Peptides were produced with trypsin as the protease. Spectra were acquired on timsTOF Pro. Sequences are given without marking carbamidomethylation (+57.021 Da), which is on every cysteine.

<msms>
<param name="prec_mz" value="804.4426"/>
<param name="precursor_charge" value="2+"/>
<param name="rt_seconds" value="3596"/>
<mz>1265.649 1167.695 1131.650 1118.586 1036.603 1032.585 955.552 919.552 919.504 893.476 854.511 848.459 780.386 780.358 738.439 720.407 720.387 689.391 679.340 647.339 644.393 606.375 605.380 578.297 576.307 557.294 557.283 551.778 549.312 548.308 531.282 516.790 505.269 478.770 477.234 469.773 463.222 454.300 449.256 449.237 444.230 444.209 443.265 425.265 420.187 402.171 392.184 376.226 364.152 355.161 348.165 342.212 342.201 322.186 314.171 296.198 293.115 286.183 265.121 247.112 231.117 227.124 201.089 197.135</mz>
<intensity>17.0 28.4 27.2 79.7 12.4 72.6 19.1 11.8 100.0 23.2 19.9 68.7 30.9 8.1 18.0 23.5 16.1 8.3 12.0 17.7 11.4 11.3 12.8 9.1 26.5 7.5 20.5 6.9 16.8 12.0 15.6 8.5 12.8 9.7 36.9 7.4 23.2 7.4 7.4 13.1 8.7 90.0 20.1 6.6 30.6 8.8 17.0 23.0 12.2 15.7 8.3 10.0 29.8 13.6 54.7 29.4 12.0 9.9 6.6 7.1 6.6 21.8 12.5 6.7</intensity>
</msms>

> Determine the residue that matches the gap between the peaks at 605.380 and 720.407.
The difference is 115.027, which corresponds to aspartate (D), residue mass 115.027.

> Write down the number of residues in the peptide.
14 residues.

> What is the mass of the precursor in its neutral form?
1606.871 Da. Working: subtract the proton mass 1.00728 from the m/z, then multiply by 2.

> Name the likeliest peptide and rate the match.
LAEYVLAQDGIIFR
Confidence: confident

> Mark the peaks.
mz,ion
322.186,y2
605.380,y5
720.407,y6
848.459,y7
919.504,y8
1032.585,y9
516.790,y9++
1131.650,y10
314.171,b3
477.234,b4
576.307,b5
689.391,b6
449.237,a4
548.308,a5
364.152,int. AEY
376.226,int. YVL
392.184,int. EYV
463.222,int. AEYV
505.269,int. EYVL

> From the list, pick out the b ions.
b3, b4, b5 and b6.

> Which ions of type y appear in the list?
y2, y5, y6, y7, y8, y9 and y10.